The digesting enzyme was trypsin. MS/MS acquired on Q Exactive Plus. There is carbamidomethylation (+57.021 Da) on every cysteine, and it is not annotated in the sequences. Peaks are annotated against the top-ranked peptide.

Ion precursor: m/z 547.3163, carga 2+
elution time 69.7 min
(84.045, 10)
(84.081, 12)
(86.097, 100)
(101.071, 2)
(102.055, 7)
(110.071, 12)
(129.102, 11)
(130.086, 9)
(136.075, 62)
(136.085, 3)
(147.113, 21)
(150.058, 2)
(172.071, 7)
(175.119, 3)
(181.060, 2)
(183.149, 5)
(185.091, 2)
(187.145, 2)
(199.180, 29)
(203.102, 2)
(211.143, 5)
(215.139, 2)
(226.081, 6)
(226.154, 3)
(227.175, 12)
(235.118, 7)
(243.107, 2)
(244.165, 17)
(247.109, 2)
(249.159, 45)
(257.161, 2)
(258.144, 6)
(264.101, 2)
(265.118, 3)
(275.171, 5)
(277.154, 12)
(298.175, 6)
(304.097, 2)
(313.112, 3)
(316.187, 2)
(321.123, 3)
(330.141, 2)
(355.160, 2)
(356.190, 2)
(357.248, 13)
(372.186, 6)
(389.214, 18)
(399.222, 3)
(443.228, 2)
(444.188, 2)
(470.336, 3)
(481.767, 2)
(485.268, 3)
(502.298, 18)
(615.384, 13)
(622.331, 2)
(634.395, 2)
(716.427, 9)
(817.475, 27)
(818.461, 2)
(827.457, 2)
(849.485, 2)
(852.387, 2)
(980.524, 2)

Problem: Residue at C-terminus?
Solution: Lysine (K).

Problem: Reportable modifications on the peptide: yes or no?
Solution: Nope.

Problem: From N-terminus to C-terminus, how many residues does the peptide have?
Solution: The peptide has 9 residues.

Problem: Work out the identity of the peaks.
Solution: 84.045 immonium Q-NH3 | 84.081 immonium K-NH3 | 86.097 immonium L/I | 101.071 immonium Q | 129.102 y_1-H2O | 130.086 y_1-NH3 | 136.075 immonium Y | 147.113 y_1 | 185.091 internal-TT-H2O | 187.145 internal-TI-CO | 199.180 internal-II-CO | 203.102 internal-TT | 215.139 internal-TI | 227.175 internal-II | 243.107 internal-NQ | 247.109 internal-YT-H2O | 249.159 a_2 | 257.161 y_2-H2O | 258.144 y_2-NH3 | 265.118 internal-YT | 275.171 y_2 | 277.154 b_2 | 298.175 internal-TTI-H2O | 316.187 internal-TTI | 356.190 internal-INQ | 372.186 y_3-NH3 | 389.214 y_3 | 481.767 y_8-H2O(2+) | 485.268 y_4-NH3 | 502.298 y_4 | 615.384 y_5 | 716.427 y_6 | 817.475 y_7

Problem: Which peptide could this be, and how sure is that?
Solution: LYTTIINQK
Certainty: near certain
Competing matches: n/a